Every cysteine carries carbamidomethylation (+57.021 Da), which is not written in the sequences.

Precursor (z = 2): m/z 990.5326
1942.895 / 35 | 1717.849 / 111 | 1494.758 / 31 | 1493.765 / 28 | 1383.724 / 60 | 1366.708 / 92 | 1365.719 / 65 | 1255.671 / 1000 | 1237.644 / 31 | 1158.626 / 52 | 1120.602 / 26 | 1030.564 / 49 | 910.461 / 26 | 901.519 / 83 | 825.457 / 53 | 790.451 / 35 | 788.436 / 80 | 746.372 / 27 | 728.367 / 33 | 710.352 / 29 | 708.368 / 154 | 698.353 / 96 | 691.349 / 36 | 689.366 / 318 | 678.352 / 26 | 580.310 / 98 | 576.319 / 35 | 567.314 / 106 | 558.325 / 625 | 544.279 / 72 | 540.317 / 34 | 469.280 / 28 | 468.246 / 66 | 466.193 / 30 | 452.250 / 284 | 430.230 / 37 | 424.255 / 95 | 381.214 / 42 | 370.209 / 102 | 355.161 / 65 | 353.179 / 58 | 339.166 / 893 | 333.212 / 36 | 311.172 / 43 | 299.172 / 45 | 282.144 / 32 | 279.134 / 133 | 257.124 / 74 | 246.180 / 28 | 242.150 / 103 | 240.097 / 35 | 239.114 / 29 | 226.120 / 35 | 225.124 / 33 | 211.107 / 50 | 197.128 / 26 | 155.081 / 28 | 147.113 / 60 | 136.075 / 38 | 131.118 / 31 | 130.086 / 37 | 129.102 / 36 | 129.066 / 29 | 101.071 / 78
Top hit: QVQLQQPGAELVMPGASVK
Match probability: 95%
Close rivals: none close
Modified residues: none | Error: -0.2 ppm | Bonds covered: 12 of 18 | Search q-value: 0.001 | Measured neutral mass: 1979.051 Da | Termini: one end was not made by the enzyme
Assignments: 147.11 -> y1 | 246.18 -> y2 | 333.21 -> y3 | 558.33 -> y6 | 689.37 -> y7 | 788.44 -> y8 | 901.52 -> y9 | 1030.56 -> y10 | 1158.63 -> y12 | 1255.67 -> y13 | 1383.72 -> y14 | 469.28 -> b4 | 129.10 -> y1-H2O | 130.09 -> y1-NH3 | 540.32 -> y6-H2O | 1365.72 -> y14-H2O | 1366.71 -> y14-NH3 | 1493.77 -> y15-H2O | 1494.76 -> y15-NH3 | 211.11 -> b2-NH3 | 339.17 -> b3-NH3 | 452.25 -> b4-NH3 | 580.31 -> b5-NH3 | 708.37 -> b6-NH3 | 1717.85 -> b17-NH3 | 101.07 -> a1 | 129.07 -> internal GA | 155.08 -> internal PG | 226.12 -> internal QP | 242.15 -> internal QL | 257.12 -> internal QQ | 355.16 -> internal PGAE | 370.21 -> internal QLQ | 468.25 -> internal PGAEL | 567.31 -> internal PGAELV

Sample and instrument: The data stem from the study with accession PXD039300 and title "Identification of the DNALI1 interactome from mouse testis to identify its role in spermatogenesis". The sample was taken from Mus musculus. Sample details: material: testis; genotype: wild type; treatment: anti-DNALI1 immunoprecipitation; extract: anti-DNALI1 immunoprecipitate; method: Orbitrap Fusion HCD DDA. Protease for the digest: trypsin. The peak lists were processed by MaxQuant, which moves fragments of known charge to their 1+ m/z.